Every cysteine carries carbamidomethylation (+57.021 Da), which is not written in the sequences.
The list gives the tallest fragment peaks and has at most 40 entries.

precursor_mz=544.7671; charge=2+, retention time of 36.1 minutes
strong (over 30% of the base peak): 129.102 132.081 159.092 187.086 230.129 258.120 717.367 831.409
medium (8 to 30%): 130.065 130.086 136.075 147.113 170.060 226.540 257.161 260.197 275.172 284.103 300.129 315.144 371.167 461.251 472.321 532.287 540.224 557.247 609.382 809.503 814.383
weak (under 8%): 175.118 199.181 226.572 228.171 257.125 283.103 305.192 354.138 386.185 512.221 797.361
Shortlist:
1. AWNGQAWQK	0.99
Mods: none
Elemental formula: C50H69N15O13
Calculated mass: 1087.5199 Da
Error: -0.3 ppm
Intensity explained: 63%
Species: Fervidobacterium pennivorans
Order not fixed by the main ion series: A1-W2, G4-Q5
Fragment annotation: 129.10: y(1)-H2O, 130.09: y(1)-NH3, 147.11: y(1), 159.09: Imm-W, 230.13: a(2), 257.13: int GQA, 257.16: y(2)-H2O, 258.12: b(2), 275.17: y(2), 300.13: int NGQ, 315.14: int WQ, 371.17: int NGQA, 461.25: y(3), 532.29: y(4), 540.22: b(5)-NH3, 557.25: b(5), 717.37: y(6), 814.38: y(7)-NH3, 831.41: y(7)

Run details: This one is from Fervidobacterium pennivorans DSM 9078. Conditions of this sample: strain: DSM 9078; genome: CP003260. Digestion was done with trypsin. Data were collected on Orbitrap Exploris 480.